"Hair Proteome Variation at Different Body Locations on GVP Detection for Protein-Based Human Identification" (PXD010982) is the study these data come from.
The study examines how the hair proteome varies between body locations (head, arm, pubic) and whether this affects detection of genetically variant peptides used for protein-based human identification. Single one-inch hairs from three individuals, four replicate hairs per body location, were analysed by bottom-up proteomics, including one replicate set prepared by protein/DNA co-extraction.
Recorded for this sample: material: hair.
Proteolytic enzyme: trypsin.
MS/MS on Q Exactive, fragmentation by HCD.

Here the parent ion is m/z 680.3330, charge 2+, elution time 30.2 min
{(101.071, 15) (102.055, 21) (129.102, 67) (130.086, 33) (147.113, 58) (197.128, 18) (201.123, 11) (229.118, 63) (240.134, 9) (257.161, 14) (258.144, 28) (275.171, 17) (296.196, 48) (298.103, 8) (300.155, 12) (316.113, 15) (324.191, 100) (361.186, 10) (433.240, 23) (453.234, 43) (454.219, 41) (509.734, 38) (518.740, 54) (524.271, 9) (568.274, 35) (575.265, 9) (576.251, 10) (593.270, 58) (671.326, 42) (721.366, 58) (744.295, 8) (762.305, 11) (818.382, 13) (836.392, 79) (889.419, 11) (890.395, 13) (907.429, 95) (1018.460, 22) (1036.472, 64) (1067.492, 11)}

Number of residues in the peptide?
The peptide has 12 residues.

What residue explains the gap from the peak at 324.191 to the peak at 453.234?
A difference of 129.043 is observed; it matches glutamate (E), residue mass 129.043.

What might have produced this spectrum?
1. (-17.03)-QLVEADKC(+57.02)GTQK	99%

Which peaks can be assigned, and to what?
imm(Q) 101.071
imm(E) 102.055
y1-H2O 129.102
y1-NH3 130.086
y1 147.113
a2 197.128
VE-CO internal 201.123
VE internal 229.118
y2-H2O 257.161
y2-NH3 258.144
y2 275.171
a3 296.196
EAD-H2O internal 298.103
VEA internal 300.155
EAD internal 316.113
b3 324.191
y6²⁺ 361.186
y4 433.240
b4 453.234
y8²⁺ 454.219
y9-H2O²⁺ 509.734
y9²⁺ 518.740
b5 524.271
y10²⁺ 568.274
y5-H2O 575.265
y5 593.270
p-H2O²⁺ 671.326
y6 721.366
y7-H2O 818.382
y7 836.392
y8-H2O 889.419
y8-NH3 890.395
y8 907.429
y9-H2O 1018.460
y9 1036.472

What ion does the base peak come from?
Ion: b3. m/z: 324.191. Corresponds to the first 3 residues (QLV), charge 1+.

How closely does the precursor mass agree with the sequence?
The error is +1.1 ppm relative to the theoretical m/z of 680.3323.

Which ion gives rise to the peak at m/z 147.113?
What appears at m/z 147.113 is y1, namely the last residue (K), charge 1+.